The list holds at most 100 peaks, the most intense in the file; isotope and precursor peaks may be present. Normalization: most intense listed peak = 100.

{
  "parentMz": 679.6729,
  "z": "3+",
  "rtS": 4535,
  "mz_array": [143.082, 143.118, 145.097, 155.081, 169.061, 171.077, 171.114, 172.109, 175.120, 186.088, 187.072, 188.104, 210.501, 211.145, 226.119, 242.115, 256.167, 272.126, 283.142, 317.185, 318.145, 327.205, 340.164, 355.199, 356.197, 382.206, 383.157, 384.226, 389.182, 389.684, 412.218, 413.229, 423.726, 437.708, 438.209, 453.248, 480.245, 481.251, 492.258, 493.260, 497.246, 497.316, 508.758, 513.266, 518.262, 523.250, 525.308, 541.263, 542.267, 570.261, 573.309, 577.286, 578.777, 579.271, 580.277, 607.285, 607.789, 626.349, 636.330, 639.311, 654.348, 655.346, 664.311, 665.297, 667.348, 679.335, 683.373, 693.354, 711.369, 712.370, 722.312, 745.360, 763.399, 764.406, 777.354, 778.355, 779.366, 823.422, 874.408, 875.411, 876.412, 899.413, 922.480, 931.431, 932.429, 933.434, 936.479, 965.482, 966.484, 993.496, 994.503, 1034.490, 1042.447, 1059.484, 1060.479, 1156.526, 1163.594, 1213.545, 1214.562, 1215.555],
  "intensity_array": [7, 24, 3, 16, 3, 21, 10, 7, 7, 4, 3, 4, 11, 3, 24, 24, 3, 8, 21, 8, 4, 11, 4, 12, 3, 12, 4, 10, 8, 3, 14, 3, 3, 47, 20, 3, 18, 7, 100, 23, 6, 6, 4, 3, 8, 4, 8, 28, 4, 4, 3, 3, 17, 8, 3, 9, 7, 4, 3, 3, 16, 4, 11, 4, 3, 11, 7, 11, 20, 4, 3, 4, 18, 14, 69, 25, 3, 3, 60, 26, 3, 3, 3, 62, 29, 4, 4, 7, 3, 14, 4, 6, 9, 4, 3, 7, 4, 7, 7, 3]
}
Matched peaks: [(175.120, "y1+ +R"), (492.258, "y4+ +P[+15.9949]GF"), (607.285, "y5+ +D"), (664.311, "y6+ +G"), (777.354, "y7+ +P[+15.9949]"), (389.182, "y7++"), (874.408, "y8+ +P"), (437.708, "y8++"), (931.431, "y9+ +G"), (1059.484, "y10+ +Q"), (1156.526, "y11+ +P"), (578.777, "y11++"), (1213.545, "y12+ +G"), (171.114, "b2+ +GL"), (412.218, "b5+ +P[+15.9949]GA"), (525.308, "b6+ +L"), (711.369, "b8+ +GE"), (1163.594, "b13+"), (1042.447, "y10-NH3+"), (570.261, "y11-NH3++"), (693.354, "b8-H2O+"), (143.118, "a2+"), (256.167, "a3+"), (384.226, "a5+"), (683.373, "a8+"), (143.082, "internal P[+15.9949]G-CO"), (155.081, "internal GP"), (169.061, "internal GE-H2O"), (171.077, "internal P[+15.9949]G"), (186.088, "internal QG"), (187.072, "internal GE"), (226.119, "internal PQ"), (242.115, "internal P[+15.9949]GA"), (283.142, "internal GPQ"), (318.145, "internal P[+15.9949]GF"), (340.164, "internal GPQG"), (355.199, "internal LP[+15.9949]GA"), (383.157, "internal PP[+15.9949]GD"), (541.263, "internal P[+15.9949]GALGE"), (389.684, "y7++ 13C"), (438.209, "y8++ 13C"), (493.260, "y4+ 13C"), (542.267, "internal P[+15.9949]GALGE 13C"), (712.370, "b8+ 13C"), (778.355, "y7+ 13C"), (875.411, "y8+ 13C"), (876.412, "y8+ 13C2"), (932.429, "y9+ 13C"), (933.434, "y9+ 13C2"), (1060.479, "y10+ 13C")]
Assignment: GLP[+15.9949]GALGEIGPQGPP[+15.9949]GDP[+15.9949]GFR
Conf.: 0.70
Next best: anything else 0.30
Observed mass: 2035.997 Da

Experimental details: The sample was taken from Mus musculus. NHS-EZ-LINK biotin-labeled matrix pulled down with streptavidin; FASP digestion with Lys-C and trypsin; nano-LC C18 (HSS T3, 105 min gradient) on Q Exactive HF, data-dependent top 10, label-free quantification. Recorded for this sample: strain: C57BL/6J; genotype: wild type; material: peritoneum; site: original labeled patch; treatment: surface matrix labeling with NHS-biotin and distant injury; time: 24 hours post injury; extract: streptavidin pulldown of biotin-labeled matrix. Digested with trypsin. Fragment spectra were generated by HCD and measured on Q Exactive HF.